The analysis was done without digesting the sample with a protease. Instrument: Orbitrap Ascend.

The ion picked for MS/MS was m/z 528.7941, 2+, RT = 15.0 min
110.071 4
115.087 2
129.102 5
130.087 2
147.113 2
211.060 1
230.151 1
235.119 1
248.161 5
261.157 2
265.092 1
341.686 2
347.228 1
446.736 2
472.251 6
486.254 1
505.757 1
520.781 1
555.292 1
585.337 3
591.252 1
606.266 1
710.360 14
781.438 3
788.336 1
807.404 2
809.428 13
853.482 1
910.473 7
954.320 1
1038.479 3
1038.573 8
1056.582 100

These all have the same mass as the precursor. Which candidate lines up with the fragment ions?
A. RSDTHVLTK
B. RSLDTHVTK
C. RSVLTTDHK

Option: B; peptide: RSLDTHVTK.

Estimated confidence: 0.99
Fragment assignments:
y1 147.11
y2 248.16
y3 347.23
y5 585.34
b4 472.25
b6 710.36
b7 809.43
b8 910.47
y1-H2O 129.10
y1-NH3 130.09
y2-H2O 230.15
b5-H2O 555.29
b8-H2O++ 446.74
precursor 1056.58
immonium H 110.07